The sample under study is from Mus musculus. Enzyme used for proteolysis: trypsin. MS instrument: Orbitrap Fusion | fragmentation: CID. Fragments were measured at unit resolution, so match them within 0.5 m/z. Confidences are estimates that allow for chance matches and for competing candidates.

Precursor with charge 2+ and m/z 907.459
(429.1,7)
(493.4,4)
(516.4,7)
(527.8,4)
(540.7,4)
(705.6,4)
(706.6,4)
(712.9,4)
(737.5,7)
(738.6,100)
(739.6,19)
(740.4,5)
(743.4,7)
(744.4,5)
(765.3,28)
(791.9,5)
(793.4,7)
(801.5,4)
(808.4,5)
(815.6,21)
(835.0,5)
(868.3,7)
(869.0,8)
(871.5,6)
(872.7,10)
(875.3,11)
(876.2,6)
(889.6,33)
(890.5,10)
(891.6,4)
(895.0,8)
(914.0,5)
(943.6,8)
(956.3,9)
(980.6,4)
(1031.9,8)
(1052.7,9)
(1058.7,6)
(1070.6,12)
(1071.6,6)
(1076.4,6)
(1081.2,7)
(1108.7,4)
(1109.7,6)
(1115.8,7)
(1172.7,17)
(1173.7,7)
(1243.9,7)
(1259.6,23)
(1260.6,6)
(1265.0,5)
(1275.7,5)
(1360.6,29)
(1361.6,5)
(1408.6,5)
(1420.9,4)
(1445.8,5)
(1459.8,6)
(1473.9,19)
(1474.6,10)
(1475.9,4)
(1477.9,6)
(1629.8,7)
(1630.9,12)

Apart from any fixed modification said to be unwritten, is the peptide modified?
Yes, the peptide bears oxidation on M14 and a heavy SILAC label on R19.

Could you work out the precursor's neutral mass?
1812.903 Da, calculated as (m/z − 1.00728) × 2.

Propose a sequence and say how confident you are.
AIGVLTSGGDAQGM[+15.9949]NAAVR[+10.0083] [high, 99%]

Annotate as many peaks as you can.
943.6 = y9 | 1172.7 = y12 | 1259.6 = y13 | 1360.6 = y14 | 1473.9 = y15 | 737.5 = y15++ | 815.6 = y17++ | 871.5 = b10 | 1070.6 = b12 | 1459.8 = b16 | 738.6 = b9-H2O | 1052.7 = b12-H2O | 1109.7 = b13-H2O | 739.6 = b9-H2O isotope | 1071.6 = b12 isotope | 1173.7 = y12 isotope | 1260.6 = y13 isotope | 1361.6 = y14 isotope

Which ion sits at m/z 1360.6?
The peak at m/z 1360.6 belongs to y14, i.e. the last 14 residues (TSGGDAQGMNAAVR), charge 1+.